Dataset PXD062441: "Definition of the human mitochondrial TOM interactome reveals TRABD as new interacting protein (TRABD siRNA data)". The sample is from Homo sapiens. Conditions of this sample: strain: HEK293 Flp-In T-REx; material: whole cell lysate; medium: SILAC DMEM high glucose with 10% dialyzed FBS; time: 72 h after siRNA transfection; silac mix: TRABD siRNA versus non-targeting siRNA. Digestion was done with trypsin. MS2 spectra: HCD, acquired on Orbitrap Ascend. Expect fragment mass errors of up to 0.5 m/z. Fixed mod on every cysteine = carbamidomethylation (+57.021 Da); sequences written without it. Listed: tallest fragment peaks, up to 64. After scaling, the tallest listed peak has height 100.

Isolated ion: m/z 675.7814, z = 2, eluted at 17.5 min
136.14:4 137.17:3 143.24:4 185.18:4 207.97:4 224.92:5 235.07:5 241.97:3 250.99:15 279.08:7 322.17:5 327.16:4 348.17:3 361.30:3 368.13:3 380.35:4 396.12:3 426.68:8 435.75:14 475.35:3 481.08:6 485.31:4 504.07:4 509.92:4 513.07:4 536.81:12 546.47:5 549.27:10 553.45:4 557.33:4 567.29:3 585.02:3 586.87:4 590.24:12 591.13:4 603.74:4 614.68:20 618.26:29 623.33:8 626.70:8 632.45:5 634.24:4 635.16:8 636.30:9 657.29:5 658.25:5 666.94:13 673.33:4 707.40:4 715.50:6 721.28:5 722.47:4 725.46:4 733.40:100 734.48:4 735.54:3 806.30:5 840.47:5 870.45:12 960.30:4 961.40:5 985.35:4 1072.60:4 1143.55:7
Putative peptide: DYSDHPSGGSYR[+10.0083] 99%
Chemical formula: C50[13C]6H77N13[15N]4O22
Error: -2.2 ppm
Explained intensity: 55%
Bonds covered: 6 of 11
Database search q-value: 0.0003
Annotated peaks:
733.40 → y7
618.26 → b5
250.99 → a2
435.75 → y8^2
666.94 → p-H2O^2
870.45 → y8
590.24 → a5
536.81 → y10^2
549.27 → y5
636.30 → y6
426.68 → y8-H2O^2
279.08 → b2
481.08 → b4
185.18 → y1
136.14 → immonium Y
985.35 → b10-H2O
734.48 → y7+i
1072.60 → y10